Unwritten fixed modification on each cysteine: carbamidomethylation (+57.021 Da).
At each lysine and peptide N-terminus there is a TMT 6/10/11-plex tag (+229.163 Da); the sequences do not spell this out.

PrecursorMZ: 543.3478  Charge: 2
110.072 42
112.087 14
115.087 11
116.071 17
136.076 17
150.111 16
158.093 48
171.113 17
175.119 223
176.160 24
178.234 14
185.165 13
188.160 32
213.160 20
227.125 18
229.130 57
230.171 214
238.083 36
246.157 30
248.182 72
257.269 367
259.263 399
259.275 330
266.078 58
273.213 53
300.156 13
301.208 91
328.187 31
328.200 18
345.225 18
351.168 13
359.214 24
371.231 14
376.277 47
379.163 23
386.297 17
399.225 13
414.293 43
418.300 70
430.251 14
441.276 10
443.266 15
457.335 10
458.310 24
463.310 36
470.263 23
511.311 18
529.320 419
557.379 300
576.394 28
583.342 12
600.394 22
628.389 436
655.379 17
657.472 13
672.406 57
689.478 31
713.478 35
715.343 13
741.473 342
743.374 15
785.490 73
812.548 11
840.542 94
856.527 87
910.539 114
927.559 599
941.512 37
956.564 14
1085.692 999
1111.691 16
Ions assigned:
imm. R-NH3	112.087
y1-NH3	158.093
y1	175.119
y2-NH3	229.130
whole tag	230.171
y2	246.157
a1	273.213
b1	301.208
int. IDV	328.187
y3-NH3	328.200
y3	345.225
a2	386.297
b2	414.293
y4	458.310
b3-H2O	511.311
b3	529.320
y5	557.379
a4	600.394
b4	628.389
y6-NH3	655.379
y6	672.406
a5	713.478
b5	741.473
y7	785.490
a6	812.548
b6	840.542
parent	1085.692
Top candidate: AIDVIVAR [very strong]
Formula: C46[13C]4H89N12[15N]O13; Error: +0.3 ppm; Matched intensity: 57%; Cleavages seen: 7 of 7; From protein: UDP-N-acetylglucosamine--N-acetylmuramyl-(pentapeptide) pyrophosphoryl-undecaprenol N-acetylglucosamine transferase (murG, P37585); Residues: 259-266; Protein's organism: Bacillus subtilis; Precursor neutral mass: 1084.681 Da

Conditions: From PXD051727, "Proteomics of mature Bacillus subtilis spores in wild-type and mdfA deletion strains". The sample under study is from Bacillus subtilis PY79. Enzyme used for proteolysis: trypsin. Data acquired on Orbitrap Fusion.